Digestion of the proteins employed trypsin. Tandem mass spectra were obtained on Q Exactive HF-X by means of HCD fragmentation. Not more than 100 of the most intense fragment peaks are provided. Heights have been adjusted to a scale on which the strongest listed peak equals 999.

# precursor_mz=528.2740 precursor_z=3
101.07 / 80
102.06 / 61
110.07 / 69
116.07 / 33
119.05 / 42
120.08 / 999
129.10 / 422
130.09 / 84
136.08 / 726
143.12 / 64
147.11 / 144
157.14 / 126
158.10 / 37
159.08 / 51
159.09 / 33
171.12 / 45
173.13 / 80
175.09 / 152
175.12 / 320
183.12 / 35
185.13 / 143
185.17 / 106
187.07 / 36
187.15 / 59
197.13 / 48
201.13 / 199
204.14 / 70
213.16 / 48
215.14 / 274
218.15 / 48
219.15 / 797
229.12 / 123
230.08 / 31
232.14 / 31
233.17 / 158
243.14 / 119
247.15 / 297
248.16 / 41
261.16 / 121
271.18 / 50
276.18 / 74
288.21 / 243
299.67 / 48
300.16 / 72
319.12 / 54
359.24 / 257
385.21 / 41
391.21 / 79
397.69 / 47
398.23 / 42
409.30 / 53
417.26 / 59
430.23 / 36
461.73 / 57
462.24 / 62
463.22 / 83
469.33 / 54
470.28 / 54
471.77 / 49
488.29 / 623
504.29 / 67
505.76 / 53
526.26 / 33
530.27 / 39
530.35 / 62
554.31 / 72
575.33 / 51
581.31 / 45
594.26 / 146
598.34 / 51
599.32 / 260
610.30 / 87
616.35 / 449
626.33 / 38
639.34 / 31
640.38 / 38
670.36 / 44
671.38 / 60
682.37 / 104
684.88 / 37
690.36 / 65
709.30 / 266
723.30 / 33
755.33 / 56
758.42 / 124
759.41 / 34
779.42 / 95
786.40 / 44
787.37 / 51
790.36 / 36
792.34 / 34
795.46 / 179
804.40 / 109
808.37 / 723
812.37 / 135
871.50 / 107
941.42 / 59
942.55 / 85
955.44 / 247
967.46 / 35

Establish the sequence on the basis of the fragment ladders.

The precursor, m/z 528.2740 with charge state 3+, has neutral mass 1581.800 Da.

Stepping through the y ions from the C-terminus, beginning from water plus a proton (19.018):
y1 175.12: +156.10 = R
y2 288.21: +113.09 = L/I
y3 359.24: +71.03 = A
y4 488.29: +129.05 = E
y5 616.35: +128.06 = Q
y6 779.42: +163.07 = Y
Delta mass, final y ion to intact peptide (MH+): 803.39 = an open gap

The b series goes from the N-terminus, and its starting value is a proton (1.007):
b2 276.18: +275.17 = a gap that could be F + K
b3 391.21: +115.03 = D
b4 504.29: +113.08 = L/I
b5 575.33: +71.04 = A
b6 690.36: +115.03 = D
b7 804.40: +114.04 = N
b8 967.46: +163.06 = Y

Sequence with mass gaps: {275.17}DLADNYQEALR. L = Leu or Ile.

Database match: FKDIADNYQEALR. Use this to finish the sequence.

FK weighs 275.163, for the gap of 275.17.
The whole peptide comes to 1581.779 Da, against 1581.800 measured.

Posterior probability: 0.99
Fragment annotation: [(101.07, "immonium Q"), (102.06, "immonium E"), (120.08, "immonium F"), (136.08, "immonium Y"), (158.10, "y1-NH3"), (175.12, "y1"), (271.18, "y2-NH3"), (276.18, "b2"), (288.21, "y2"), (299.67, "y5-H2O 2+"), (300.16, "int DIA"), (359.24, "y3"), (391.21, "b3"), (470.28, "y4-H2O"), (488.29, "y4"), (504.29, "b4"), (575.33, "b5"), (598.34, "y5-H2O"), (599.32, "y5-NH3"), (616.35, "y5"), (690.36, "b6"), (779.42, "y6"), (787.37, "b7-NH3"), (804.40, "b7"), (967.46, "b8")]